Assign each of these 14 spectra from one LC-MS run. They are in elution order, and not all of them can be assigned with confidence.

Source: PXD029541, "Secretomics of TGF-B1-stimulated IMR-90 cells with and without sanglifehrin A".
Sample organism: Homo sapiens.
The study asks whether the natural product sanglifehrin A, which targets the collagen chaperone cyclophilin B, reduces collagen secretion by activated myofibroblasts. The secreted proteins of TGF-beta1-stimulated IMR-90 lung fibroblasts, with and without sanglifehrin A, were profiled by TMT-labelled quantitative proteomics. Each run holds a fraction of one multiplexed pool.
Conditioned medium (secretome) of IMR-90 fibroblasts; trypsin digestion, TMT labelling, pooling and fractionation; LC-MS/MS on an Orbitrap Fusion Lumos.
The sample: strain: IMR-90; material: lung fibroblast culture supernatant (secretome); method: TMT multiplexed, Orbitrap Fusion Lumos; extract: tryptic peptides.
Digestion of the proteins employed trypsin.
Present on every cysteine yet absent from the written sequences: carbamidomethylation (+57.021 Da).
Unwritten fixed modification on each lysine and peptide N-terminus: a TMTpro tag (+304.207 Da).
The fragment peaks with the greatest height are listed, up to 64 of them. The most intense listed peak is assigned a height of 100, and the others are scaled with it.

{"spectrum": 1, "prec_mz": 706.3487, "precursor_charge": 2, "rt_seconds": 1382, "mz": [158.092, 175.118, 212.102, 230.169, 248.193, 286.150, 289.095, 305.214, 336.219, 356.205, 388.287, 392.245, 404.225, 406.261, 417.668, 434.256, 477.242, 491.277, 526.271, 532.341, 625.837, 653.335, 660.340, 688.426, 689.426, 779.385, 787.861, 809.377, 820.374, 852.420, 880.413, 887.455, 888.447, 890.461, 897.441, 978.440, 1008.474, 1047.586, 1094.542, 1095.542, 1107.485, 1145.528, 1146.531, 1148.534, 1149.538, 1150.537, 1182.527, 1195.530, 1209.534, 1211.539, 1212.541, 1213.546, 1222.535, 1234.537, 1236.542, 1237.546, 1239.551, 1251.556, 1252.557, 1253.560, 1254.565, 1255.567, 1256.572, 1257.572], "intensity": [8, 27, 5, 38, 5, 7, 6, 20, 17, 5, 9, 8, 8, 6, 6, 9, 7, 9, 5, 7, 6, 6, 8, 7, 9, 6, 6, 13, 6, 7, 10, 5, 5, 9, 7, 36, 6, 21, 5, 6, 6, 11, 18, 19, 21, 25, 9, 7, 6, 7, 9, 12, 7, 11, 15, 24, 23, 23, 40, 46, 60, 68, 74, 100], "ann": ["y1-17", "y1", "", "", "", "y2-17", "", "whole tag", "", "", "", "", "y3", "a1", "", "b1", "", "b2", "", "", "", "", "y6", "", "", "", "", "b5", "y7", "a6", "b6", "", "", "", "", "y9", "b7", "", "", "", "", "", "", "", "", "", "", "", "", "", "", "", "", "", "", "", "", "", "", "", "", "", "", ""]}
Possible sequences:
* EGTCGAQTQR, probable, 90%
Mods: only the fixed ones | Matched intensity: 18% | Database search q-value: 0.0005 | Protein: Midkine (MDK, P21741) | Location: 58-67 | Species: Homo sapiens | Neutral mass: 1410.683 Da

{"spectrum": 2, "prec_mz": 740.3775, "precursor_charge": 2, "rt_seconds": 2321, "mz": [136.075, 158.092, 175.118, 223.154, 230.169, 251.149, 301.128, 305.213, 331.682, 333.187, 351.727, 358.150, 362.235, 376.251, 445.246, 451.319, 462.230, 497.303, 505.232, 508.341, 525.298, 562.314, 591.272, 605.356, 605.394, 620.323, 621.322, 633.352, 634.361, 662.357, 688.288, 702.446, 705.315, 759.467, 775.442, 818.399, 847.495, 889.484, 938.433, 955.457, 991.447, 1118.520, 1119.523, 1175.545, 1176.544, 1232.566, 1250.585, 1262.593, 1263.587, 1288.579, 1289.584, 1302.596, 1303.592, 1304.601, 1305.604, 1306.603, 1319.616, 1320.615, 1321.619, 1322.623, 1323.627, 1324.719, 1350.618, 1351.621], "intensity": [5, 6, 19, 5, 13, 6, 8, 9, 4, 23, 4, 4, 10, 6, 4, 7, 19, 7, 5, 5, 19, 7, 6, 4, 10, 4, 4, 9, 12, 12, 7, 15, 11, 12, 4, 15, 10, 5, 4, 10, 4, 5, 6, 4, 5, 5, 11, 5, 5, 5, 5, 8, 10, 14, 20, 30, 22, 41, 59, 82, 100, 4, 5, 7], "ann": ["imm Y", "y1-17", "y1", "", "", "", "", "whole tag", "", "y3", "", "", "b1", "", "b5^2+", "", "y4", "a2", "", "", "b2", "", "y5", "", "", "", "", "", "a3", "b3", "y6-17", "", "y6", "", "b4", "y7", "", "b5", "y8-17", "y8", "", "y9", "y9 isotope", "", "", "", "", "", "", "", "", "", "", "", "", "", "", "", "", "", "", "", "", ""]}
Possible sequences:
* GYHLNEEGTR, confident, 99%
Mods: only the fixed ones | Matched intensity: 27% | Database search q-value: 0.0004 | Protein: Fibulin-1 (FBLN1, P23142) | Location: 344-353 | Species: Homo sapiens | Neutral mass: 1478.740 Da

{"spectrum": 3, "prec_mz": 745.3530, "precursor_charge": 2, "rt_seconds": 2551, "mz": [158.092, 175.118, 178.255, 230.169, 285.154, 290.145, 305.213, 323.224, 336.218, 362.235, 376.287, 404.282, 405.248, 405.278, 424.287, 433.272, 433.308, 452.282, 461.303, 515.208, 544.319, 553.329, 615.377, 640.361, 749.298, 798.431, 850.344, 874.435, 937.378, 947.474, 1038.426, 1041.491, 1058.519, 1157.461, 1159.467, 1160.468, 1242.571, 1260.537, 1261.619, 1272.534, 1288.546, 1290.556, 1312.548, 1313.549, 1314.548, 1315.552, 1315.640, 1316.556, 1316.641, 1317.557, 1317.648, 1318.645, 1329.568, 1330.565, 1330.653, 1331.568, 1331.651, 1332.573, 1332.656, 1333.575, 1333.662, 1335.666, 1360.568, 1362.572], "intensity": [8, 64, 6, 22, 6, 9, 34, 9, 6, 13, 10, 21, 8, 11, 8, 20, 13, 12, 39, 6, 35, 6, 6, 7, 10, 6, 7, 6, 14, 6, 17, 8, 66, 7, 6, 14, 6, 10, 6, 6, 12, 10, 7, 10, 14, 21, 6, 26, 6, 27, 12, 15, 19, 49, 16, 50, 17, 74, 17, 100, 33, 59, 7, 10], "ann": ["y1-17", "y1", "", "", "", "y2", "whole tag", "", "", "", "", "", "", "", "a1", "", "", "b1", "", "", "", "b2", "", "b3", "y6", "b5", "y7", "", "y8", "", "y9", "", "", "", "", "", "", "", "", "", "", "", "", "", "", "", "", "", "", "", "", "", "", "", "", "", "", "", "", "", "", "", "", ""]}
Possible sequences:
* FTSTGQCNDR, probable, 90%
Mods: only the fixed ones | Matched intensity: 17% | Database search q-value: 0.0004 | Protein: Fibrillin-1 (FBN1, P35555) | Location: 1841-1850 | Species: Homo sapiens | Neutral mass: 1488.691 Da
Probable co-eluting peptide: QPSSQDALQGR, 2+, precursor 745.90. Ions: y5 544.32, y8 874.44, b6 947.47, y10 1058.52

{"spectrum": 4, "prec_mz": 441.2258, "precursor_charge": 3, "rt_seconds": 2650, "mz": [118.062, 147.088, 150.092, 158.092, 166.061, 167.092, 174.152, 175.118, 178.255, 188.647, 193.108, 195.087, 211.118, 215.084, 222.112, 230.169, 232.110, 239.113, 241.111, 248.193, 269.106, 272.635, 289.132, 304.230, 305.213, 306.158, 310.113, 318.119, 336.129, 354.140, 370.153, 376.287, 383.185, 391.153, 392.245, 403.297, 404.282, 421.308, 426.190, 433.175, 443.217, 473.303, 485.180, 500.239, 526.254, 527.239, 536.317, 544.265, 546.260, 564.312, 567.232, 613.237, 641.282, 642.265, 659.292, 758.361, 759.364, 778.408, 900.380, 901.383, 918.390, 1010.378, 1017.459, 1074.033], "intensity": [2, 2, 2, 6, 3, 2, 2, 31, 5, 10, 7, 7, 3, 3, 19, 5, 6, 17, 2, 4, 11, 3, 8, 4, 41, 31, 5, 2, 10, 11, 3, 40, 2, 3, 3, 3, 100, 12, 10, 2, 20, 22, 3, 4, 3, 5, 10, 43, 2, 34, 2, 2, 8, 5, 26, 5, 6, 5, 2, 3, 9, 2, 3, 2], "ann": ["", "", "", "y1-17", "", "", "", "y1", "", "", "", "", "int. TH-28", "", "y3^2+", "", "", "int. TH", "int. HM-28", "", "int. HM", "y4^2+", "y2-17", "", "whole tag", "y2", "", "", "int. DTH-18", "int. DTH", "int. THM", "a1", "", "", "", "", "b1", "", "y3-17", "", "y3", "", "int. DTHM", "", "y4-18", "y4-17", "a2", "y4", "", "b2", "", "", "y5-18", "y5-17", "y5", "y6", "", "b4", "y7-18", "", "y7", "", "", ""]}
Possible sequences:
* VCVDTHMR, confident, 99%
Mods: only the fixed ones | Matched intensity: 78% | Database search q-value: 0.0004 | Neutral mass: 1320.656 Da

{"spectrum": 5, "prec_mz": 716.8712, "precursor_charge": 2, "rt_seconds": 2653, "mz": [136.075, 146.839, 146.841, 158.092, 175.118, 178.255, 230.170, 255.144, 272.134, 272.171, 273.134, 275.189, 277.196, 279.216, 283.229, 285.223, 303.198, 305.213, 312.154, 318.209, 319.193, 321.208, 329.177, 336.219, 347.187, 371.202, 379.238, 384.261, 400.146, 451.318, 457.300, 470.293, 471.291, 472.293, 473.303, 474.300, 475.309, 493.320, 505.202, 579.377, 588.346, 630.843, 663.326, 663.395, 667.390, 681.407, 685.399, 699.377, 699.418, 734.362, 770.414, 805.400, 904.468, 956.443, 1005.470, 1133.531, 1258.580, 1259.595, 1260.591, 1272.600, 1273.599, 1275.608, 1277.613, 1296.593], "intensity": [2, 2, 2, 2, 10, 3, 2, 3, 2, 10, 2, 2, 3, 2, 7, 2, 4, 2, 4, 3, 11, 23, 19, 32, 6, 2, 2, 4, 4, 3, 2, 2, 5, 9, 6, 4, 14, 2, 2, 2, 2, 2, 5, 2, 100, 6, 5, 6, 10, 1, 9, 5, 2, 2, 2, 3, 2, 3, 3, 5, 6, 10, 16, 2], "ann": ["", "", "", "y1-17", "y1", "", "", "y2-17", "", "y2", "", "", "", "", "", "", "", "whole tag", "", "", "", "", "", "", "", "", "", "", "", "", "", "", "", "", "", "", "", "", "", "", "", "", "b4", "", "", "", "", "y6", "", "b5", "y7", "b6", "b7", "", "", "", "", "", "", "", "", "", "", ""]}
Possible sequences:
* GGEDAAVQEPR, probable, 90%
Mods: only the fixed ones | Matched intensity: 13% | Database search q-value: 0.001 | Protein: Solute carrier family 38 member 10 (SLC38A10, Q9HBR0) | Location: 1003-1013 | Species: Homo sapiens | Neutral mass: 1431.728 Da

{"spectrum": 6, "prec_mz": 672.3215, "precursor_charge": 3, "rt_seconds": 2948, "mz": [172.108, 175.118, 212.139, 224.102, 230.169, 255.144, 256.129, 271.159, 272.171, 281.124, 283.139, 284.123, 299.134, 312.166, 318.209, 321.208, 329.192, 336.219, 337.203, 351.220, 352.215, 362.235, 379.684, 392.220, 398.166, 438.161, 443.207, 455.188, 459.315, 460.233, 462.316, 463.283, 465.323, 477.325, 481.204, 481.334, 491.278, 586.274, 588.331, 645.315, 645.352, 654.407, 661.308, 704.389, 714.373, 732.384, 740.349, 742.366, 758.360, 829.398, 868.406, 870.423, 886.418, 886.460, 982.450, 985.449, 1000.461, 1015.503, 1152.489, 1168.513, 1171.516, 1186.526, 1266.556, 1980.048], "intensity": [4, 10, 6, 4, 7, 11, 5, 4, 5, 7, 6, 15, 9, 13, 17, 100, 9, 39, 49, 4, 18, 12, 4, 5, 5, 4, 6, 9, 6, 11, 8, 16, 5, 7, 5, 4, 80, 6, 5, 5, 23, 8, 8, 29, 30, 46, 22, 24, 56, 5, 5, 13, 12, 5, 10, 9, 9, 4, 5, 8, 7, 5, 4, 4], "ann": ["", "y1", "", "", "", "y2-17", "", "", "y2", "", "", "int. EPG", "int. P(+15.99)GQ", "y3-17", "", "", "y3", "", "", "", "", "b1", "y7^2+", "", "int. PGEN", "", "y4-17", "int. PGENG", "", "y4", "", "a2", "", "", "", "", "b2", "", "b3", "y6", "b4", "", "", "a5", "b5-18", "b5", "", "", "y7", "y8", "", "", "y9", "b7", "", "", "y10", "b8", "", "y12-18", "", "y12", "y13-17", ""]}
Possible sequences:
* GEPGSPGENGAP(+15.99)GQMGPR, likely, 65%
* GEPGSPGENGAPGQM(+15.99)GPR, unlikely, 30%
These differ only in where the modification sits.
Protein: Collagen alpha-1(I) chain (COL1A1, P02452) | Location: 287-304 | Species: Homo sapiens | Neutral mass: 2013.943 Da

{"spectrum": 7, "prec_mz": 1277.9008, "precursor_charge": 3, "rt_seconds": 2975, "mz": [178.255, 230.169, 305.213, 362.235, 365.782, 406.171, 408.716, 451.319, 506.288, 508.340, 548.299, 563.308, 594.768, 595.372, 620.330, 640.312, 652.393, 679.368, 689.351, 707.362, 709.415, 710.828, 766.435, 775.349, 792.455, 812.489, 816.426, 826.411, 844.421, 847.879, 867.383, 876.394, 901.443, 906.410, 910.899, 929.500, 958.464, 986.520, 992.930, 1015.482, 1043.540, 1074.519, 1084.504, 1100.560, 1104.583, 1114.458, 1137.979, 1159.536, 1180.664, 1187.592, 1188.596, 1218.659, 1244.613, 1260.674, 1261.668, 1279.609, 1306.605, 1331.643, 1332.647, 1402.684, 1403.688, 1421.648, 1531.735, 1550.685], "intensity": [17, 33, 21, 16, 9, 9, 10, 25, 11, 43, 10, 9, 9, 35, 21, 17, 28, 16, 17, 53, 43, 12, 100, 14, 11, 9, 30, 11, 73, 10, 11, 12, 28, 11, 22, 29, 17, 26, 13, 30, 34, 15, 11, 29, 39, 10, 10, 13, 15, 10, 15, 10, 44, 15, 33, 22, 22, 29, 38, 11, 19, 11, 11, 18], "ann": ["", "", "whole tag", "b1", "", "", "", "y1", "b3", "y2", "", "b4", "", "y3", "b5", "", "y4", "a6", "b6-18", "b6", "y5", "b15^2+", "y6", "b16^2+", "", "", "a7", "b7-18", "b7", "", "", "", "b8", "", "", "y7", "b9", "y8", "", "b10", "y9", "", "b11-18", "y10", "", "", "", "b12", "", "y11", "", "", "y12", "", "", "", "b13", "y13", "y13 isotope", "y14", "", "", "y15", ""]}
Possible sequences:
* GGSGGSHGGGSGFGGESGGSYGGGEEASGSGGGYGGGSGK, confident, 99%
Mods: only the fixed ones | Matched intensity: 68% | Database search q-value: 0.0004 | Protein: Keratin, type I cytoskeletal 9 (KRT9, P35527) | Location: 580-619 | Species: Homo sapiens | Neutral mass: 3830.681 Da

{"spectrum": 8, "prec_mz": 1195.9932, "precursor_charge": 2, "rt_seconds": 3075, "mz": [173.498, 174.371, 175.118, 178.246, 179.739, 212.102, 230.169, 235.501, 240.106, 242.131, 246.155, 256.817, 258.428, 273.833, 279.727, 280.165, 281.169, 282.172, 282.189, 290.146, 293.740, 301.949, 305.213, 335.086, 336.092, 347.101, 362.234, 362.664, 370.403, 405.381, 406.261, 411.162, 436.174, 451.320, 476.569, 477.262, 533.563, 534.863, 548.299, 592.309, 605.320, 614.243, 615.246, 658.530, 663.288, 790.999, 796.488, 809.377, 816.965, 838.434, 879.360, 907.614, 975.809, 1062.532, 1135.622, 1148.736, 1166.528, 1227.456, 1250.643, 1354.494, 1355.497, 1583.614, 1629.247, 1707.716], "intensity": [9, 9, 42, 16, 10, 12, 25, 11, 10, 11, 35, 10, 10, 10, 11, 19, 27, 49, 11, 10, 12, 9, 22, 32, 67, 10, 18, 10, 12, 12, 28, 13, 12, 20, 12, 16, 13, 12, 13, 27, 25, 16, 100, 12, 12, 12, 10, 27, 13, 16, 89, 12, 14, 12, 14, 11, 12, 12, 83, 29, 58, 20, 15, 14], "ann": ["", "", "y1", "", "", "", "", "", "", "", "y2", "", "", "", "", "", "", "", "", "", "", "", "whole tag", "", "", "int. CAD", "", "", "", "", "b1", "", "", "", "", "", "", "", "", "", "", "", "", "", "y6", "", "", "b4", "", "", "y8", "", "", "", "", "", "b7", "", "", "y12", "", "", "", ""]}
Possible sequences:
* TCQDIDECADSEACGEAR, probable, 90%
Mods: only the fixed ones | Matched intensity: 23% | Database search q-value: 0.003 | Protein: Growth arrest-specific protein 6 (GAS6, Q14393) | Location: 194-211 | Species: Homo sapiens | Neutral mass: 2389.972 Da

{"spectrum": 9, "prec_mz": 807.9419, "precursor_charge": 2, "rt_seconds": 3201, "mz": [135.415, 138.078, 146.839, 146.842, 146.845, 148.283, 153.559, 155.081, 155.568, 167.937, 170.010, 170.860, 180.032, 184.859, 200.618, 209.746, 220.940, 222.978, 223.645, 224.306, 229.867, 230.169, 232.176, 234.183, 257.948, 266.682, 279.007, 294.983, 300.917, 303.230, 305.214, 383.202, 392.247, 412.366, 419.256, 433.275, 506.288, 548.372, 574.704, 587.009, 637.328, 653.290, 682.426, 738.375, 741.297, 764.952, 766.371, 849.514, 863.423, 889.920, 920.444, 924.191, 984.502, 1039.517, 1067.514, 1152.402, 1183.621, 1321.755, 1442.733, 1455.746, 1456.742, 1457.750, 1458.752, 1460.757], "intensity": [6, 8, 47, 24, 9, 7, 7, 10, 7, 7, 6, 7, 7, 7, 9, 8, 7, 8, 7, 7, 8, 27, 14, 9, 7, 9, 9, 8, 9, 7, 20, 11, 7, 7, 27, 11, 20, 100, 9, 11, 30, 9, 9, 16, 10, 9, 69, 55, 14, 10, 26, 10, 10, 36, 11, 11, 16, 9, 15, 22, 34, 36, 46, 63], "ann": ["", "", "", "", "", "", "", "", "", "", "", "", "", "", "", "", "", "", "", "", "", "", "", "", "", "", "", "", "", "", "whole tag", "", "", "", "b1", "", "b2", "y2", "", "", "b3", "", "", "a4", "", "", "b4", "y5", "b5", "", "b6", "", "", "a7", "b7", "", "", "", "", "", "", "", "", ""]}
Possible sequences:
* NSMEPGFPK, confident, 99%
Mods: only the fixed ones | Matched intensity: 38% | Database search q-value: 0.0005 | Protein: Stromelysin-1 (MMP3, P08254) | Location: 416-424 | Species: Homo sapiens | Neutral mass: 1613.869 Da

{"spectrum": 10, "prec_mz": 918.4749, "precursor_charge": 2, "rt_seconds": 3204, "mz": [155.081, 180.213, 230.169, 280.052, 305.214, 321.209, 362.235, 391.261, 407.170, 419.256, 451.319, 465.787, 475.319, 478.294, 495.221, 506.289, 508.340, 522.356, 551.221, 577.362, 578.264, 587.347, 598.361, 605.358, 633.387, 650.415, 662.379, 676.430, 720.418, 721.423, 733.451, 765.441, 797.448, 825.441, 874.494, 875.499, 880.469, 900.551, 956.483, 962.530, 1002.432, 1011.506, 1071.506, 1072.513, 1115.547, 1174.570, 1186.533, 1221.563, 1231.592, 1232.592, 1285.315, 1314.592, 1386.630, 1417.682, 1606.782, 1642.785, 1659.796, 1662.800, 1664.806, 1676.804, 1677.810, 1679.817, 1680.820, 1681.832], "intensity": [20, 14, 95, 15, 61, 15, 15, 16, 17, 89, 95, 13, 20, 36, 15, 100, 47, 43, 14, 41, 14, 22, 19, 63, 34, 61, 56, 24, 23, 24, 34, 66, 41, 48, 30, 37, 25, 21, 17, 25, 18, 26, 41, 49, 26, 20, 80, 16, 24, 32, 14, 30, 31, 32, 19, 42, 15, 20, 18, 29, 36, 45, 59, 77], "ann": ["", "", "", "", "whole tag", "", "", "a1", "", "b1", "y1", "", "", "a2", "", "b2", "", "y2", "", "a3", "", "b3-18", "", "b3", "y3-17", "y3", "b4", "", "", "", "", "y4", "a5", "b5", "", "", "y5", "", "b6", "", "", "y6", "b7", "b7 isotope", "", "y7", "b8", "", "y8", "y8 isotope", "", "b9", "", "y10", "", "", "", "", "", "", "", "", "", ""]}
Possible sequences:
* NSVGYMDDQAK, confident, 99%
Mods: only the fixed ones | Matched intensity: 55% | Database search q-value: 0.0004 | Protein: Collagen alpha-2(V) chain (COL5A2, P05997) | Location: 1407-1417 | Species: Homo sapiens | Neutral mass: 1834.935 Da

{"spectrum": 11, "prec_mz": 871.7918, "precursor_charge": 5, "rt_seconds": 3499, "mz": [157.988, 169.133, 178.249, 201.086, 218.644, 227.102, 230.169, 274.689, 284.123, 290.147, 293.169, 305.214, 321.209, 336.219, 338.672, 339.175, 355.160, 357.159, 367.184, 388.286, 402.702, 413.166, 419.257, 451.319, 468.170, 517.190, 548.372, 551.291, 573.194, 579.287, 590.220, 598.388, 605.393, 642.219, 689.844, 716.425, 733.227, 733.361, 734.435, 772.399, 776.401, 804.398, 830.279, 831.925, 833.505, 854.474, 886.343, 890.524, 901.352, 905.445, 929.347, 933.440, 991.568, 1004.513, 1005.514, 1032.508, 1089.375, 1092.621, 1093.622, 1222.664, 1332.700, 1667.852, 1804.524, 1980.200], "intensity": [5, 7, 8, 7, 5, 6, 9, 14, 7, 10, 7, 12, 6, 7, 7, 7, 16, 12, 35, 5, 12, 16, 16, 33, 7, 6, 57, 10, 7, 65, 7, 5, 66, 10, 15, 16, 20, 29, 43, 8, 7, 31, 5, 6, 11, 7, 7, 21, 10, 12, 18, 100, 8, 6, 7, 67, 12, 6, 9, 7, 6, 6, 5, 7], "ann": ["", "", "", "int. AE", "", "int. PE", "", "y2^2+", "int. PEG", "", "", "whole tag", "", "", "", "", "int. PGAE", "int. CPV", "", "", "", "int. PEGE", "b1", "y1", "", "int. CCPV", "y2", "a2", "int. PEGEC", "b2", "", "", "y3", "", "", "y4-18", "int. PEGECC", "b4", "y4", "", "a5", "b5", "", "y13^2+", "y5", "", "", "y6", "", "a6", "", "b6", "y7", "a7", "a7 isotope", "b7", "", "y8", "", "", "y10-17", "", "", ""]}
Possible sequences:
* NCPGAEVPEGECCPVCPDGSESPTDQETTGVEGPK, probable, 90%
Mods: only the fixed ones | Matched intensity: 73% | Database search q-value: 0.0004 | Protein: Collagen alpha-1(I) chain (COL1A1, P02452) | Location: 80-114 | Species: Homo sapiens | Neutral mass: 4353.923 Da

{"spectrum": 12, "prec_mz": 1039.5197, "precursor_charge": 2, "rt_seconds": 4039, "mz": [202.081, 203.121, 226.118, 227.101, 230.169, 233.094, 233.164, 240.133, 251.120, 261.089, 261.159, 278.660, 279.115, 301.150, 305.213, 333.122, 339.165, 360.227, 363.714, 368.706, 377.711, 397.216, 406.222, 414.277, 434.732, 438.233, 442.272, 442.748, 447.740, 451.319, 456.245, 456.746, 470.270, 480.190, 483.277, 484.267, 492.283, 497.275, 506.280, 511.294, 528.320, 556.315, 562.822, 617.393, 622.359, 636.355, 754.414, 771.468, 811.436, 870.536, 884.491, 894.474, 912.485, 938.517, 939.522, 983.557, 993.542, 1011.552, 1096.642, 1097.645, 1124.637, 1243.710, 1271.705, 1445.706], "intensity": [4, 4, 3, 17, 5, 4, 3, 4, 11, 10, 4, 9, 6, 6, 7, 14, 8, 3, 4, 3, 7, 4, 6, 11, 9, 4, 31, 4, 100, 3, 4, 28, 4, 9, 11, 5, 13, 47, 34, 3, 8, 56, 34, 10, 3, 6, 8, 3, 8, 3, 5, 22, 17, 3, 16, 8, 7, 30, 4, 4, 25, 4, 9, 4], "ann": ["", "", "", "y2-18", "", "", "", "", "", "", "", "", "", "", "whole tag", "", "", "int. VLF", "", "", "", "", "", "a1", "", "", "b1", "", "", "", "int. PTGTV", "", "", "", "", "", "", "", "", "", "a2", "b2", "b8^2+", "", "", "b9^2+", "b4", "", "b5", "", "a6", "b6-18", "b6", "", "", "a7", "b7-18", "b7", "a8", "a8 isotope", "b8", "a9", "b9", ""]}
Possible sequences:
* HNPTGTVLFMGQVM(+15.99)EP, possible, 50%
* HNPTGTVLFM(+15.99)GQVMEP, possible, 50%
These differ only in where the modification sits.
Protein: Plasminogen activator inhibitor 1 (SERPINE1, P05121) | Location: 387-402 | Species: Homo sapiens | Neutral mass: 2077.025 Da

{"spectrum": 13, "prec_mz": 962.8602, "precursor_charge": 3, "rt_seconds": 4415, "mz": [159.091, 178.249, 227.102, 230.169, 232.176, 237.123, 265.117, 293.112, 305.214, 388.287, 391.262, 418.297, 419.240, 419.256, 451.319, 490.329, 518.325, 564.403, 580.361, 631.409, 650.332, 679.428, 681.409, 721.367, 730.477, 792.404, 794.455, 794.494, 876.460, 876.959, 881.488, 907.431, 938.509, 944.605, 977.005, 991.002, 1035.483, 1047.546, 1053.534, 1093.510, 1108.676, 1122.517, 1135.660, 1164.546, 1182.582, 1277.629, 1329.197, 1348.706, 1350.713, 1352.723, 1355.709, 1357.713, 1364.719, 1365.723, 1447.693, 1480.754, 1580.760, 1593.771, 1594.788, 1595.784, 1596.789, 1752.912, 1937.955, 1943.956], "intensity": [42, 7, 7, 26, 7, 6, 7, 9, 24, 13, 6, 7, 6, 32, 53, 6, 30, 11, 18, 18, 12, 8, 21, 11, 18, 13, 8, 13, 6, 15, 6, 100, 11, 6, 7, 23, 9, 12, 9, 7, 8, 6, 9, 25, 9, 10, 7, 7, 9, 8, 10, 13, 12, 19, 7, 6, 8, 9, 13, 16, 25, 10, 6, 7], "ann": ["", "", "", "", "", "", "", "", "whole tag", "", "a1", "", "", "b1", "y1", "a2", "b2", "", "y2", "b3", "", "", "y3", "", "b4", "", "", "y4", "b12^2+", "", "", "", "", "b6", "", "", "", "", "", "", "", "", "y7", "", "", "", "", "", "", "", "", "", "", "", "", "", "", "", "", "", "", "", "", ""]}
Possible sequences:
* NVLVTLYERDEDNNLLTEK, confident, 99%
Mods: only the fixed ones | Matched intensity: 29% | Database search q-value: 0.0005 | Protein: SPARC (SPARC, P09486) | Location: 173-191 | Species: Homo sapiens | Neutral mass: 2885.559 Da

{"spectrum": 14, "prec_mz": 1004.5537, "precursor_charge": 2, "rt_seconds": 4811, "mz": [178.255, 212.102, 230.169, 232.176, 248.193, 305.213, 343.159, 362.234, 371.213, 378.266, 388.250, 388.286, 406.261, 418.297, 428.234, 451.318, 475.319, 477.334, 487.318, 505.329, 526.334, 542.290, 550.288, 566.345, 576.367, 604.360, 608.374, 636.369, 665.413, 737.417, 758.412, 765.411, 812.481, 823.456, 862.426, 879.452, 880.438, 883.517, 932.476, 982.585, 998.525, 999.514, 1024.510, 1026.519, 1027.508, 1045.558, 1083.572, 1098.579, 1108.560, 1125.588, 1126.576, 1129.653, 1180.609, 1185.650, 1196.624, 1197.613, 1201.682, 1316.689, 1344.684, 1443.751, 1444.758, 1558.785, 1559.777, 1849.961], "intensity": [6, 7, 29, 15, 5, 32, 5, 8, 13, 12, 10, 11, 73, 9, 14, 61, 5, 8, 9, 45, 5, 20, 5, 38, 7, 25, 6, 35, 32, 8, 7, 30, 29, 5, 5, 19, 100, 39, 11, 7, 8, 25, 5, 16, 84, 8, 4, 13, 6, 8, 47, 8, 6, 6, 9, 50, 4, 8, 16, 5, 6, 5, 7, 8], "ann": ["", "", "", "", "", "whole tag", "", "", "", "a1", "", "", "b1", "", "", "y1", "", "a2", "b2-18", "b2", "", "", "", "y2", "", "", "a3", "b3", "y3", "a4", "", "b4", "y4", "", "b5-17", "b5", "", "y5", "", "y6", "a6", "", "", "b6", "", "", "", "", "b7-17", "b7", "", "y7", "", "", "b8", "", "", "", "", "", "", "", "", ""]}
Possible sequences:
* TVMENFVAFVDK, confident, 99%
Mods: only the fixed ones | Matched intensity: 46% | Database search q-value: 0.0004 | Protein: Albumin (ALB, P02769) | Location: 569-580 | Species: Bos taurus | Neutral mass: 2007.093 Da